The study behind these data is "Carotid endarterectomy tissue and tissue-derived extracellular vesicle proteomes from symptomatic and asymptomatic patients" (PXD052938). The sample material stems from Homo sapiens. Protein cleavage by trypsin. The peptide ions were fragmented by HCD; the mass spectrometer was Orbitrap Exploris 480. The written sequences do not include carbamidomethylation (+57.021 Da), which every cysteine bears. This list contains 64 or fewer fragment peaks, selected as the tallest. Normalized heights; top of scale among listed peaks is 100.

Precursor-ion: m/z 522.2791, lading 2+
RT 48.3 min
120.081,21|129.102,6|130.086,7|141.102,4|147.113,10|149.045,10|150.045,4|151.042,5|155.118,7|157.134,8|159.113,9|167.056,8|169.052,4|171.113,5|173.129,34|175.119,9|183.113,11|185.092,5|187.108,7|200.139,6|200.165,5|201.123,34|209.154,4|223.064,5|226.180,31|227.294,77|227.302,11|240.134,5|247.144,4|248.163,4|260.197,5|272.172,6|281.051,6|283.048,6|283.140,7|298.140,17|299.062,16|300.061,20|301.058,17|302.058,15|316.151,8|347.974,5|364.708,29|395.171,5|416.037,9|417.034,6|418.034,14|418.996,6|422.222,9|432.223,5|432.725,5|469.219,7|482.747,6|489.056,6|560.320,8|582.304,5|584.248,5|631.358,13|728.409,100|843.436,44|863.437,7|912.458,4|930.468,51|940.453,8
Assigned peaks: y1-H2O 129.10, y1-NH3 130.09, y1 147.11, a2 173.13, b2-H2O 183.11, b2 201.12, y2 260.20, PAN internal 283.14, b3-H2O 298.14, b3 316.15, y6^2 364.71, y7^2 422.22, PANW internal 469.22, y4 560.32, PANWL internal 582.30, y5 631.36, y6 728.41, y7 843.44, y8-H2O 912.46, y8 930.47
Peptide: LSDPANWLK
Conf.: 99%
Modifications: none | Chemical formula: C48H74N12O14 | Precursor mass error: -1.1 ppm | Share of listed intensity explained: 49% | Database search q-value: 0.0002 | From protein: Cadherin-2 (CDH2, P19022) | Measured neutral mass: 1042.544 Da | Order taken from the database: N6-W7